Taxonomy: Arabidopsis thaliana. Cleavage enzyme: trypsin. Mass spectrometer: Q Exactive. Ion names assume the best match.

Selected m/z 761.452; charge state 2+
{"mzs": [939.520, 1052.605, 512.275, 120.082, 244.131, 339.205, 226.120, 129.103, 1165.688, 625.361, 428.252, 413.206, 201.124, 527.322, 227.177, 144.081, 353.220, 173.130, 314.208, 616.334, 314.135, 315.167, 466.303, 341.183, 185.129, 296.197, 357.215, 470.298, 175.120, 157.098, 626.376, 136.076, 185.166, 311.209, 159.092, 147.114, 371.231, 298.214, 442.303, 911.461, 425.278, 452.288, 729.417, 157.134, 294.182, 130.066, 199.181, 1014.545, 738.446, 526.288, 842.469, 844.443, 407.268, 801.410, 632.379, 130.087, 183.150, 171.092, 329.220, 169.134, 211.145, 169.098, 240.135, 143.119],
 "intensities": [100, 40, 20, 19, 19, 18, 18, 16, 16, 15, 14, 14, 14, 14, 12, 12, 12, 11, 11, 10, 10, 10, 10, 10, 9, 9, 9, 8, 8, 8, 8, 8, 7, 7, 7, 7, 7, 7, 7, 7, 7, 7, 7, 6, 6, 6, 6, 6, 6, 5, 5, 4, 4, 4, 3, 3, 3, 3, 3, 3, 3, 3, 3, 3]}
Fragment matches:
- y1 +K, 147.114
- y3 +AD(-18.01), 315.167
- y4 +I, 428.252
- y5 +V, 527.322
- y8 +TDV, 842.469
- y9 +P, 939.520
- y10 +L, 1052.605
- y11 +L, 1165.688
- b2 +GV, 157.098
- b3 +S, 244.131
- b4 +L, 357.215
- b5 +L, 470.298
- y1-17, 130.087
- b3-18, 226.120
- b4-18, 339.205
- b5-18, 452.288
- a2, 129.103
- a4, 329.220
- a5, 442.303
- int IA-28, 157.134
- int SL-28, 173.130
- int LP-28, 183.150
- int IA, 185.129
- int LL-28, 199.181
- int SL, 201.124
- int LP, 211.145
- int LL, 227.177
- int SLL-18, 296.197
- int PTD, 314.135
- int SLL, 314.208
- int PTDV, 413.206
- int LLPT, 425.278
- int PTDVV, 512.275
- int PTDVVI, 625.361
Likeliest peptide: GVSLLLPTDVVIAD(-18.01)K
Match probability: 50%
Precursor neutral mass: 1520.889 Da